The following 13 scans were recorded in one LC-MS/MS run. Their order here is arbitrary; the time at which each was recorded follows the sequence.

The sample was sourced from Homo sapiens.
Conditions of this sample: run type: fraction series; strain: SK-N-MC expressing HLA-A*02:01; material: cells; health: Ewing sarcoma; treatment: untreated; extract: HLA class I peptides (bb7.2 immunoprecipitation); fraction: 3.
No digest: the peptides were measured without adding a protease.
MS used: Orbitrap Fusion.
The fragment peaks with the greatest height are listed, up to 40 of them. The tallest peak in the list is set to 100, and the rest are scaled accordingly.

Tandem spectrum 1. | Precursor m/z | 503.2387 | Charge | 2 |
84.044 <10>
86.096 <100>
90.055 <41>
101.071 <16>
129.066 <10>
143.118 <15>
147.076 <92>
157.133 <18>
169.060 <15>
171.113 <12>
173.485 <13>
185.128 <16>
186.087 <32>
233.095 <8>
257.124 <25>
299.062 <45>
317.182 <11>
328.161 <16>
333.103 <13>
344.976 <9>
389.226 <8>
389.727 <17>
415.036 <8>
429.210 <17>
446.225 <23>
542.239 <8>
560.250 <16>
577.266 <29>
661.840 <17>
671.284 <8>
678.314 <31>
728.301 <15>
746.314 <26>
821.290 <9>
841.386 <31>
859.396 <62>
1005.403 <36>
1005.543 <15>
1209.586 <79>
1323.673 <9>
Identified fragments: immonium L/I at 86.10, y2 at 147.08, b9 at 859.40, y1 at 90.06, b2 at 186.09, y7 at 678.31, b9-H2O at 841.39, y6 at 577.27, b8 at 746.31, b3 at 257.12, y5 at 446.23, b5 at 429.21, b4 at 328.16, b6 at 560.25, immonium Q at 101.07, int GI-CO at 143.12, b8-H2O at 728.30, b2-NH3 at 169.06, int GI at 171.11, y4 at 317.18, y2-H2O at 129.07, immonium E-H2O at 84.04, b7-H2O at 671.28, b6-H2O at 542.24, int TM at 233.10
Interpretation: GQAATMEGIGA
Probability correct: 99%
RT: 50.0 min

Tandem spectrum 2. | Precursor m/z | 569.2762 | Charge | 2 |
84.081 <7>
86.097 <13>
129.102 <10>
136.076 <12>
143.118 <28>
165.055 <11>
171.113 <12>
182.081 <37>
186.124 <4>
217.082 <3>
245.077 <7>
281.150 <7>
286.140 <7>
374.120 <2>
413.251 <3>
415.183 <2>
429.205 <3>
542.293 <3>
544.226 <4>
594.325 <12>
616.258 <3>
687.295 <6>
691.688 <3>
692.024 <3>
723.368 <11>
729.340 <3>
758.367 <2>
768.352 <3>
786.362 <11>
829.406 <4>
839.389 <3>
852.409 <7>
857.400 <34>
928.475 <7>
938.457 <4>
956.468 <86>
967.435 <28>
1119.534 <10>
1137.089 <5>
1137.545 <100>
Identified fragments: p at 1137.55, b10 at 956.47, y1 at 182.08, b9 at 857.40, a2 at 143.12, y9 at 967.44, immonium L/I at 86.10, y6 at 594.33, immonium Y at 136.08, b2 at 171.11, b8 at 786.36, y7 at 723.37, immonium K-NH3 at 84.08, y2 at 281.15, a10 at 928.48, y8 at 852.41, b3 at 286.14, int DE at 245.08, int GK at 186.12, b5 at 544.23, a9 at 829.41, b10-H2O at 938.46, b9-H2O at 839.39, b8-H2O at 768.35, int DE-CO at 217.08, b7 at 729.34, b9++ at 429.21, b4 at 415.18, int DEE at 374.12, a8 at 758.37
Interpretation: GLDEEGKGAVY
Probability correct: 99%
RT: 39.8 min

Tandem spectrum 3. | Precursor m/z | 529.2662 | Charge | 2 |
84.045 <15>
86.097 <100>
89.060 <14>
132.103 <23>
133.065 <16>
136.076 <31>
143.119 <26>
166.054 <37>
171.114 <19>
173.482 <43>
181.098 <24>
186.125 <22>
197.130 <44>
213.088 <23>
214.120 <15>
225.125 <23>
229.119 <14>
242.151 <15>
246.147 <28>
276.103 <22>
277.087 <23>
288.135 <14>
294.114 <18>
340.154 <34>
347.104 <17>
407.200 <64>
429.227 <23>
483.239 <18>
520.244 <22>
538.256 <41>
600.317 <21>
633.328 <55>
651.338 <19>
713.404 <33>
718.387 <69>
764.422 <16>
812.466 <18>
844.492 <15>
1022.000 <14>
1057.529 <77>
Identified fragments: immonium L/I at 86.10, p at 1057.53, y6 at 718.39, y3 at 407.20, b6-H2O at 633.33, a2 at 197.13, b5 at 538.26, y1 at 166.05, b3 at 340.15, y2-NH3 at 277.09, int DP at 213.09, b2 at 225.13, b5-H2O at 520.24, y2-H2O at 276.10, b6 at 651.34, y2 at 294.11, b7 at 764.42, a1 at 84.05, int LQ at 242.15, int LD at 229.12
Interpretation: (-17.03)-QLDPTLLQM(+15.99)
Probability correct: 99%
RT: 108.9 min

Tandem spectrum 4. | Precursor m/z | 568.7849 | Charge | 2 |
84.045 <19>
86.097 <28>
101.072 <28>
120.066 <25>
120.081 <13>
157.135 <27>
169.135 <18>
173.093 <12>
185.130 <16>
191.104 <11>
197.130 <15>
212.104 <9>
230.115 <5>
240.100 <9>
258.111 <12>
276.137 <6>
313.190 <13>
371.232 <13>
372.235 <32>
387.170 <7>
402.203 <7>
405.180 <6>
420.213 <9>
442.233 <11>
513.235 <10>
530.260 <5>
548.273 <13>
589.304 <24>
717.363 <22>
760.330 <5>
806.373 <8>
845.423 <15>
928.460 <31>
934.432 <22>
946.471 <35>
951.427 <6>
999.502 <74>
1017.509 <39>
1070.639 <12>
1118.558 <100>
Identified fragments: b9-H2O at 999.50, b9 at 1017.51, b8 at 946.47, b8-H2O at 928.46, immonium L/I at 86.10, immonium Q at 101.07, a2 at 157.14, y1 at 120.07, b5 at 589.30, b6 at 717.36, y8-H2O at 934.43, immonium E-H2O at 84.05, b2 at 185.13, b7 at 845.42, b3 at 313.19, y5 at 548.27, immonium F at 120.08, y2-H2O at 173.09, int QE at 258.11, y2 at 191.10, b4 at 442.23, int QE-H2O at 240.10, y4 at 420.21, int QT-H2O at 212.10, y7-H2O at 806.37, int QEF-H2O at 387.17, y4-H2O at 402.20, int QEF at 405.18, int FQ at 276.14, y5-H2O at 530.26, int QT at 230.12
Interpretation: ALQEFQQTAT
Probability correct: 99%
RT: 49.9 min

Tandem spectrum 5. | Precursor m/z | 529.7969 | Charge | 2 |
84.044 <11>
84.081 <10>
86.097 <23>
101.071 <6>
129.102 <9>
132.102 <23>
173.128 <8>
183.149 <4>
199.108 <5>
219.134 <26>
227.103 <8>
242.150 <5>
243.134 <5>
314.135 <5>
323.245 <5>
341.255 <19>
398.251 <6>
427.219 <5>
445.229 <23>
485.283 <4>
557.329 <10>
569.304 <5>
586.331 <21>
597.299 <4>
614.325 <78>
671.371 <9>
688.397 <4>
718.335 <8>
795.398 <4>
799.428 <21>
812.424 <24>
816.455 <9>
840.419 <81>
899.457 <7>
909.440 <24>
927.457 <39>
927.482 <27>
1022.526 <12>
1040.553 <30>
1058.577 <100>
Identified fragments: p at 1058.58, b8 at 927.48, immonium L/I at 86.10, y1 at 132.10, b7 at 799.43, b3 at 341.26, immonium E-H2O at 84.04, immonium K-NH3 at 84.08, b5 at 557.33, b6 at 671.37, y6 at 718.34, immonium Q at 101.07, y2-NH3 at 243.13, y2-H2O at 242.15, b3-H2O at 323.25
Interpretation: KLVSENQQL
Probability correct: 99%
Probable second peptide in the scan: RLQSEPESI [z=2] - y2 at 219.13, b3 at 398.25, y4 at 445.23, b4 at 485.28, b5 at 614.33, b7 at 840.42, b8 at 927.46
RT: 36.4 min

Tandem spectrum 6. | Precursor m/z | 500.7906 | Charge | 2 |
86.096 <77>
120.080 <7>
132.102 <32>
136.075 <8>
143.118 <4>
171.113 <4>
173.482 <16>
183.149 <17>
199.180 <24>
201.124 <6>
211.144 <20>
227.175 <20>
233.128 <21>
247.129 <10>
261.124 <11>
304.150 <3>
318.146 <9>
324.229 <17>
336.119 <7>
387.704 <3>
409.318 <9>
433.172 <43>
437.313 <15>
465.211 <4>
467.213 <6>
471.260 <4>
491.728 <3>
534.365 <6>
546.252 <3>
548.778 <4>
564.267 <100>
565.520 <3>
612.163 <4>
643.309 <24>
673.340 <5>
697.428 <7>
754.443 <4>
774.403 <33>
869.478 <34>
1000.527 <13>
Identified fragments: y5 at 564.27, immonium L/I at 86.10, int PYGD at 433.17, b8 at 869.48, y7 at 774.40, y1 at 132.10, int PLPYGD at 643.31, a2 at 199.18, int PY-CO at 233.13, int LP at 211.14, b2 at 227.18, int LP-CO at 183.15, b3 at 324.23, b4 at 437.31, int PY at 261.12, y2 at 247.13, a4 at 409.32, int PYG at 318.15, immonium Y at 136.08, int YGD at 336.12, b6 at 697.43, y4 at 467.21, b5 at 534.37, b7 at 754.44, int PLPY at 471.26, y5-H2O at 546.25, y3 at 304.15
Interpretation: LLPLPYGDI
Probability correct: 99%
RT: 101.2 min

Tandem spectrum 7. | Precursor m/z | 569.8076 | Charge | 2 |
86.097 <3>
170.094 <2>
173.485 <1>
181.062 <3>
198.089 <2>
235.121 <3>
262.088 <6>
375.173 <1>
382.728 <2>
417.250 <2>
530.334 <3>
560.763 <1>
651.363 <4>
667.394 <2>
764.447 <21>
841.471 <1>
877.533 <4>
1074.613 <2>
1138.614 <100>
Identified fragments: p at 1138.61, y6 at 764.45, b2 at 262.09, y7 at 877.53, y4 at 530.33, immonium L/I at 86.10, y5 at 667.39, b2-CH4SO at 198.09, y6++ at 382.73, y3 at 417.25, b3 at 375.17
Interpretation: NM(+15.99)LPHLERI
Probability correct: 99%
RT: 48.9 min

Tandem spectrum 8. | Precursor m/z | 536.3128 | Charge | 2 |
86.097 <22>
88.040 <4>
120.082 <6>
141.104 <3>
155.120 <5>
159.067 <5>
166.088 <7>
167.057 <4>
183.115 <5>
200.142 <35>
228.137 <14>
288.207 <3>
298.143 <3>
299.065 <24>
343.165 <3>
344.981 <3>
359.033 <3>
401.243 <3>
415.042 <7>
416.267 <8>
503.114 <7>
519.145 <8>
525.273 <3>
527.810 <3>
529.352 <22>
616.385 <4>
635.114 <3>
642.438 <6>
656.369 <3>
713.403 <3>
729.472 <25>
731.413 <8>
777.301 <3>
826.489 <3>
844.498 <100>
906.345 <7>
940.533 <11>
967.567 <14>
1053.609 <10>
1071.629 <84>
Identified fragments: y7 at 844.50, p at 1071.63, a2 at 200.14, y6 at 729.47, y4 at 529.35, immonium L/I at 86.10, b2 at 228.14, b8 at 940.53, y3 at 416.27, y5 at 642.44, immonium D at 88.04, b5-H2O at 525.27, y7-H2O at 826.49, y2 at 288.21, b3 at 343.17, b6 at 656.37, p-NH3++ at 527.81
Interpretation: NIDSIIQRL
Probability correct: 99%
RT: 80.3 min

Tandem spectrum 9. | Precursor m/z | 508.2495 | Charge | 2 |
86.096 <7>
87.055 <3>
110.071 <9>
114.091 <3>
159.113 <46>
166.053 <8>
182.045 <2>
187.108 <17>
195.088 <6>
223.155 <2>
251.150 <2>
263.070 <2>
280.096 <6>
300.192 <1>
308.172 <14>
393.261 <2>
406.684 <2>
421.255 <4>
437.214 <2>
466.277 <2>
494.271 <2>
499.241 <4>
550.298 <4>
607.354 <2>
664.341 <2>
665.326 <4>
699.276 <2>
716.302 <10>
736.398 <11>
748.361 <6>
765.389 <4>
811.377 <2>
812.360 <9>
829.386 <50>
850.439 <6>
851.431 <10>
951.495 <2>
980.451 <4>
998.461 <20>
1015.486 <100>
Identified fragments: p at 1015.49, y7 at 829.39, a2 at 159.11, b2 at 187.11, int LGH at 308.17, b7 at 736.40, y6 at 716.30, y7-NH3 at 812.36, immonium H at 110.07, y1 at 166.05, immonium L/I at 86.10, y2 at 280.10, b8 at 850.44, int GH at 195.09, p-H2O++ at 499.24, y7-CH4SO at 765.39, int LGHL at 421.26, immonium N at 87.06, b5 at 494.27, int HL at 251.15, y6-NH3 at 699.28, int GHLE at 437.21, y2-NH3 at 263.07, y7-H2O at 811.38, y7-NH3++ at 406.68, b6 at 607.35, a5 at 466.28, int HL-CO at 223.16, b3 at 300.19
Interpretation: SVLGHLENM(+15.99)
Probability correct: 99%
RT: 47.0 min

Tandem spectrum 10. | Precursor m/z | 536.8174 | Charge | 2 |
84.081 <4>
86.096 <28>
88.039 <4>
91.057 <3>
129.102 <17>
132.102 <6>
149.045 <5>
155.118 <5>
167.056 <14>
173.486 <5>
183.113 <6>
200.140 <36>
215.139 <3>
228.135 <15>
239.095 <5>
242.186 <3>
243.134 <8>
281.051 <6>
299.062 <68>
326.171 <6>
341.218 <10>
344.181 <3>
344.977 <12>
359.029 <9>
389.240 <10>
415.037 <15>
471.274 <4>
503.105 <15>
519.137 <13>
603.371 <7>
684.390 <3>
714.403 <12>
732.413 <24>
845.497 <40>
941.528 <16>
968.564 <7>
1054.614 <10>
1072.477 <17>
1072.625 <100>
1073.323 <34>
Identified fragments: p at 1072.63, y7 at 845.50, a2 at 200.14, immonium L/I at 86.10, y6 at 732.41, b8 at 941.53, b2 at 228.14, y6-H2O at 714.40, b3 at 341.22, y3 at 389.24, y2-H2O at 243.13, y5 at 603.37, int LET-H2O at 326.17, y1 at 132.10, immonium K-NH3 at 84.08, b8++ at 471.27, int LET at 344.18, b6 at 684.39
Interpretation: NLLETLKEL
Probability correct: 99%
RT: 91.9 min

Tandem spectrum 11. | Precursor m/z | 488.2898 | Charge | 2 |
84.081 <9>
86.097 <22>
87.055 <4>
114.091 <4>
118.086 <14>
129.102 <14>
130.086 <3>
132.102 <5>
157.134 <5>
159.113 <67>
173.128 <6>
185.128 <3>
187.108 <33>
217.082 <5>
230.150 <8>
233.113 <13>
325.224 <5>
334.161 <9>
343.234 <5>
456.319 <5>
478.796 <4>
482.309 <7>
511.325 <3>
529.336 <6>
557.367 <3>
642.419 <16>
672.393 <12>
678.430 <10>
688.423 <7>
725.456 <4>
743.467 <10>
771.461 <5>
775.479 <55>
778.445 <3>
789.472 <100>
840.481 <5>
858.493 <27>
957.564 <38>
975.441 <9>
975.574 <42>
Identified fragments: y7 at 789.47, a2 at 159.11, p at 975.57, b2 at 187.11, b8 at 858.49, immonium L/I at 86.10, b6 at 642.42, y1 at 118.09, y2 at 233.11, b7 at 743.47, y3 at 334.16, immonium K-NH3 at 84.08, int TK at 230.15, y6 at 688.42, b5 at 529.34, y7-H2O at 771.46, b8-H2O at 840.48, int TKLL at 456.32, int TKL-H2O at 325.22, int TD at 217.08, int TKL at 343.23, b7-H2O at 725.46, b5-H2O at 511.33
Interpretation: SVTKLLTDV
Probability correct: 99%
RT: 63.3 min

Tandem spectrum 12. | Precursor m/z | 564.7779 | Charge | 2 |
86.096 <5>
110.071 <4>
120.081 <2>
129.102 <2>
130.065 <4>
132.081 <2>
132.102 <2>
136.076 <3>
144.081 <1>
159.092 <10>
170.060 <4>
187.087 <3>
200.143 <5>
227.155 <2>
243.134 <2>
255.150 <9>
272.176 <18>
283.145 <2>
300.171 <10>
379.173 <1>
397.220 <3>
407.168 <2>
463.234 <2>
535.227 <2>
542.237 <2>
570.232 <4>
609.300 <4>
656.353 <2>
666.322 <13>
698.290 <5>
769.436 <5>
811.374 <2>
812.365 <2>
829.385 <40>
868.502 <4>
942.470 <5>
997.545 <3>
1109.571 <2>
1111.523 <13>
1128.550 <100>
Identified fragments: p at 1128.55, y7 at 829.39, a2 at 272.18, y6 at 666.32, b2 at 300.17, immonium W at 159.09, immonium L/I at 86.10, y8 at 942.47, y5 at 609.30, immonium H at 110.07, y3 at 397.22, immonium Y at 136.08, b3 at 463.23, y2-NH3 at 243.13, int GPDH at 407.17, y7-H2O at 811.37, y7-NH3 at 812.37, y1 at 132.10
Interpretation: WLYGPDHQL
Probability correct: 99%
RT: 67.0 min

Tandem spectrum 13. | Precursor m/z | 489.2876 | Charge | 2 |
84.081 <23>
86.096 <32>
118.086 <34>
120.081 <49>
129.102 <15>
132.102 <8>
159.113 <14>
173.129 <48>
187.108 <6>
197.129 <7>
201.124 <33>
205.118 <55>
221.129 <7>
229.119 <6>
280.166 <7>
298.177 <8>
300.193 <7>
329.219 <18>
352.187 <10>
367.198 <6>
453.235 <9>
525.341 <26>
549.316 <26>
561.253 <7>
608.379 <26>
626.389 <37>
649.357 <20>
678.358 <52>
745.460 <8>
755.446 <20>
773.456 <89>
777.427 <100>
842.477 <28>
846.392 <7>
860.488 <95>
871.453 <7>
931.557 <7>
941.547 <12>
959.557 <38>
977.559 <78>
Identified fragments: b8 at 860.49, b7 at 773.46, y2 at 205.12, immonium F at 120.08, int IS-CO at 173.13, b6 at 626.39, y1 at 118.09, int IS at 201.12, immonium L/I at 86.10, b8-H2O at 842.48, b6-H2O at 608.38, b5 at 525.34, immonium K-NH3 at 84.08, y6 at 649.36, b7-H2O at 755.45, b3 at 329.22, y3 at 352.19, y4 at 453.24, a7 at 745.46, int ISP at 298.18, int ISP-H2O at 280.17, int PV at 197.13, y2-H2O at 187.11
Interpretation: KISPVTFSV
Probability correct: 99%
RT: 66.0 min